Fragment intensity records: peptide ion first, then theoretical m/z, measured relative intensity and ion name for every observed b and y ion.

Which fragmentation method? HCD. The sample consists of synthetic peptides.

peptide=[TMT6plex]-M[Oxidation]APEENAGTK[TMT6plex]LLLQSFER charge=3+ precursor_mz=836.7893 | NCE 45
175.119 ... 100.00 y1
226.119 ... 6.00 y3^2
304.162 ... 10.00 y2
377.206 ... 30.00 b1
448.243 ... 17.00 b2
451.230 ... 12.00 y3
538.262 ... 22.00 y4
666.321 ... 18.01 y5
674.338 ... 7.00 b4
681.919 ... 8.00 y9^2
732.443 ... 4.00 y10^2
752.398 ... 3.00 b10^2
760.954 ... 7.00 y11^2
779.405 ... 26.00 y6
796.472 ... 7.00 y12^2
803.381 ... 4.00 b5
892.489 ... 24.00 y7
917.424 ... 2.00 b6
918.015 ... 4.00 y14^2
1005.573 ... 22.00 y8
1029.569 ... 3.00 b15^2
1031.062 ... 10.00 y16^2
1066.581 ... 4.00 y17^2
1167.624 ... 3.00 b17^2
1362.831 ... 6.00 y9
1463.878 ... 3.00 y10
1520.900 ... 6.00 y11
1591.937 ... 4.00 y12
1705.980 ... 3.00 y13

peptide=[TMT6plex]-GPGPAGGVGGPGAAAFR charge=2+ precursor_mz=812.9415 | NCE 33
175.119 ... 77.98 y1
287.192 ... 100.00 b1
322.187 ... 10.00 y2
384.244 ... 12.00 b2
393.224 ... 13.00 y3
402.212 ... 2.00 y9^2
441.266 ... 48.00 b3
464.262 ... 11.00 y4
535.299 ... 9.00 y5
538.319 ... 4.00 b4
544.286 ... 2.00 y13^2
592.320 ... 6.00 y6
592.812 ... 5.00 y14^2
609.356 ... 26.00 b5
621.323 ... 3.00 y15^2
666.377 ... 20.00 b6
669.849 ... 14.00 y16^2
689.373 ... 27.00 y7
723.399 ... 56.01 b7
746.394 ... 21.00 y8
803.416 ... 58.01 y9
822.467 ... 48.00 b8
879.489 ... 37.01 b9
902.484 ... 15.00 y10
936.510 ... 75.00 b10
959.506 ... 25.00 y11
1016.527 ... 52.98 y12
1087.564 ... 23.00 y13
1090.584 ... 11.00 b12
1161.621 ... 14.00 b13
1184.617 ... 41.99 y14
1232.658 ... 14.00 b14
1241.639 ... 26.00 y15
1303.696 ... 10.00 b15
1338.691 ... 49.00 y16
1450.764 ... 26.00 b16

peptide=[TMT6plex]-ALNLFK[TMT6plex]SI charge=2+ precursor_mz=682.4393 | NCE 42
301.207 ... 100.00 b1
414.291 ... 48.00 b2
528.334 ... 96.00 b3
573.376 ... 11.00 b6^2
576.392 ... 31.01 y3
616.892 ... 8.00 b7^2
641.418 ... 56.98 b4
723.460 ... 28.00 y4
788.487 ... 36.01 b5
836.544 ... 14.00 y5
950.587 ... 14.00 y6
1063.671 ... 11.00 y7

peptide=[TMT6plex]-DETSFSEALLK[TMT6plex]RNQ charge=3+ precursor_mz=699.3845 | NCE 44
147.076 ... 11.00 y1
261.119 ... 7.00 y2
345.197 ... 100.00 b1
387.743 ... 3.00 y4^2
417.220 ... 18.01 y3
444.285 ... 4.00 y5^2
474.240 ... 60.01 b2
500.827 ... 5.00 y6^2
536.345 ... 22.00 y7^2
575.287 ... 42.99 b3
600.867 ... 2.00 y8^2
662.319 ... 75.00 b4
717.917 ... 3.00 y10^2
761.433 ... 5.00 y11^2
774.478 ... 8.00 y4
809.388 ... 30.00 b5
811.957 ... 5.00 y12^2
840.466 ... 3.00 b11^2
876.478 ... 6.00 y13^2
887.562 ... 8.00 y5
896.420 ... 23.00 b6
1000.646 ... 4.00 y6
1025.463 ... 30.00 b7
1071.684 ... 8.00 y7
1096.500 ... 23.00 b8
1200.726 ... 4.00 y8
1209.584 ... 10.00 b9
1287.758 ... 7.00 y9
1322.668 ... 2.00 b10
1434.827 ... 3.00 y10
1521.859 ... 2.00 y11

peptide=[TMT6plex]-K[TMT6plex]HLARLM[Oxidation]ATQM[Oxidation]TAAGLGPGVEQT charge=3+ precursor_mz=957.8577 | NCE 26
248.124 ... 9.75 y2
377.167 ... 7.32 y3
630.309 ... 36.60 y6
662.918 ... 4.88 b7^2
687.331 ... 51.22 y7
748.960 ... 4.88 b9^2
800.415 ... 4.88 y8
857.436 ... 9.75 y9
886.507 ... 4.88 b11^2
928.473 ... 4.88 y10
972.550 ... 26.83 b13^2
1008.068 ... 46.34 b14^2
1036.579 ... 31.71 b15^2
1093.121 ... 100.00 b16^2
1121.632 ... 70.75 b17^2
1198.669 ... 7.32 b19^2
1248.203 ... 21.95 b20^2
1312.724 ... 19.51 b21^2

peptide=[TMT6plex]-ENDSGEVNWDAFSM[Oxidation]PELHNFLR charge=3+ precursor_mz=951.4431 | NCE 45
175.119 ... 32.01 y1
288.203 ... 6.00 y2
343.690 ... 3.00 y5^2
359.213 ... 28.00 b1
400.232 ... 2.00 y6^2
435.271 ... 9.00 y3
473.256 ... 14.00 b2
549.314 ... 13.00 y4
588.283 ... 64.99 b3
675.315 ... 28.00 b4
686.373 ... 15.00 y5
732.336 ... 38.99 b5
739.366 ... 5.00 y12^2
799.457 ... 17.00 y6
861.379 ... 100.00 b6
928.500 ... 6.00 y7
960.447 ... 23.00 b7
1025.553 ... 31.01 y8
1074.490 ... 25.00 b8
1375.596 ... 4.00 b10

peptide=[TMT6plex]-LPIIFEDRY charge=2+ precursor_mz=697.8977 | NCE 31
338.182 ... 18.99 y2
343.254 ... 54.00 b1
440.307 ... 1.00 b2
453.209 ... 14.00 y3
526.774 ... 2.00 y8^2
553.391 ... 8.00 b3
607.361 ... 10.00 b8^2
666.475 ... 14.00 b4
729.320 ... 4.00 y5
813.544 ... 6.00 b5
842.404 ... 6.00 y6
942.586 ... 12.00 b6
955.488 ... 3.00 y7
1052.541 ... 100.00 y8
1057.613 ... 13.00 b7

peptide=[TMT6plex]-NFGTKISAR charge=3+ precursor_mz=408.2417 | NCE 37
175.119 ... 34.01 y1
246.156 ... 6.00 y2
287.687 ... 6.00 y5^2
333.188 ... 71.00 y3
338.211 ... 2.00 y6^2
344.213 ... 38.99 b1
366.722 ... 1.00 y7^2
445.768 ... 8.00 b6^2
446.272 ... 100.00 y4
489.285 ... 2.00 b7^2
491.282 ... 26.00 b2
548.303 ... 46.00 b3
574.367 ... 18.99 y5
649.351 ... 28.00 b4
675.415 ... 7.00 y6
732.436 ... 3.00 y7
777.446 ... 7.00 b5

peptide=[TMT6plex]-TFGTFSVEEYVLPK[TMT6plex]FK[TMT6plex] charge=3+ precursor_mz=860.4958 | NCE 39
331.218 ... 18.99 b1
376.276 ... 29.00 y1
478.286 ... 11.00 b2
489.331 ... 77.98 y4^2
523.344 ... 22.00 y2
535.308 ... 9.00 b3
545.873 ... 34.01 y5^2
595.407 ... 7.00 y6^2
636.355 ... 20.00 b4
676.939 ... 6.00 y7^2
741.460 ... 5.00 y8^2
783.424 ... 18.01 b5
805.982 ... 2.00 y9^2
855.516 ... 3.00 y10^2
870.456 ... 35.01 b6
880.602 ... 9.00 y3
969.524 ... 22.00 b7
977.655 ... 100.00 y4
1029.072 ... 3.00 b14^2
1090.739 ... 25.00 y5
1098.567 ... 16.00 b8
1189.807 ... 8.00 y6
1227.609 ... 28.00 b9
1352.871 ... 4.00 y7
1390.673 ... 10.00 b10
1489.741 ... 6.00 b11

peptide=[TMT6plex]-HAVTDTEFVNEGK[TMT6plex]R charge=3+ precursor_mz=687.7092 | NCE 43
175.119 ... 66.99 y1
184.118 ... 9.00 b1^2
219.637 ... 4.00 b2^2
266.692 ... 4.00 y2^2
295.203 ... 31.01 y3^2
319.695 ... 9.00 b4^2
359.724 ... 11.00 y4^2
367.229 ... 100.00 b1
377.208 ... 20.00 b5^2
427.732 ... 14.00 b6^2
438.266 ... 79.98 b2
492.253 ... 12.00 b7^2
537.335 ... 47.00 b3
539.814 ... 16.00 y7^2
565.788 ... 5.00 b8^2
589.398 ... 31.01 y3
604.335 ... 5.00 y8^2
638.382 ... 13.00 b4
654.859 ... 24.00 y9^2
718.441 ... 5.00 y4
753.409 ... 36.01 b5
762.896 ... 12.00 y11^2
812.431 ... 12.00 y12^2
832.484 ... 18.01 y5
847.949 ... 11.00 y13^2
854.457 ... 7.00 b6
931.552 ... 13.00 y6
983.500 ... 21.00 b7
1078.621 ... 13.00 y7
1207.663 ... 4.00 y8
1308.711 ... 14.00 y9
1423.738 ... 5.00 y10
1524.786 ... 8.00 y11

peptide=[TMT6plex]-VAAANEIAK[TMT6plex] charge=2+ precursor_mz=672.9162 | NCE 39
329.239 ... 100.00 b1
376.276 ... 98.00 y1
400.276 ... 85.01 b2
447.313 ... 81.01 y2
471.313 ... 66.02 b3
542.350 ... 38.99 b4
560.397 ... 41.99 y3
656.393 ... 35.01 b5
689.440 ... 18.99 y4
785.435 ... 66.02 b6
803.482 ... 31.01 y5
874.520 ... 28.00 y6
898.520 ... 28.00 b7
945.557 ... 27.00 y7
969.557 ... 15.00 b8
1016.594 ... 37.99 y8

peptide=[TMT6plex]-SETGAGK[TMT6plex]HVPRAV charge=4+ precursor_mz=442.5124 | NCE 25
271.176 ... 1.00 y5^2
339.706 ... 5.00 y6^2
364.900 ... 2.00 y8^3
388.579 ... 3.00 y9^3
407.586 ... 3.00 y10^3
409.568 ... 54.98 b8^3
441.268 ... 6.00 y11^3
442.277 ... 100.00 y4
442.591 ... 34.01 b9^3
446.245 ... 6.00 b2
518.335 ... 2.00 y7^2
541.346 ... 8.00 y5
545.319 ... 24.00 b7^2
546.846 ... 11.00 y8^2
582.364 ... 5.00 y9^2
604.314 ... 7.00 b4
610.875 ... 5.00 y10^2
613.848 ... 11.00 b8^2
675.351 ... 1.00 b5
678.405 ... 3.00 y6

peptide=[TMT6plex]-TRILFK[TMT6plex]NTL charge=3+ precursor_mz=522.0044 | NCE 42
132.102 ... 12.50 y1
233.150 ... 16.66 y2
244.163 ... 42.70 b2^2
300.705 ... 5.21 b3^2
331.218 ... 13.54 b1
347.193 ... 2.08 y3
357.247 ... 8.33 b4^2
426.263 ... 2.08 y5^2
430.781 ... 6.25 b5^2
487.319 ... 13.54 b2
600.403 ... 9.38 b3
609.410 ... 10.42 b6^2
617.398 ... 16.66 y8^2
666.432 ... 5.21 b7^2
704.450 ... 100.00 y4
713.487 ... 8.33 b4
851.519 ... 23.96 y5
860.556 ... 26.05 b5
964.603 ... 13.54 y6
1077.687 ... 7.29 y7

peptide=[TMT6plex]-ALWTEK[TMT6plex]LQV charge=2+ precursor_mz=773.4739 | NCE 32
246.145 ... 2.00 y2
301.207 ... 64.01 b1
414.291 ... 62.01 b2
594.363 ... 47.00 b6^2
600.371 ... 27.00 b3
650.905 ... 64.01 b7^2
701.418 ... 26.00 b4
714.934 ... 100.00 b8^2
716.487 ... 22.00 y4
830.461 ... 18.01 b5
845.529 ... 13.00 y5
946.577 ... 26.00 y6
1132.656 ... 29.00 y7
1187.719 ... 2.00 b6
1245.740 ... 18.99 y8
1300.803 ... 2.00 b7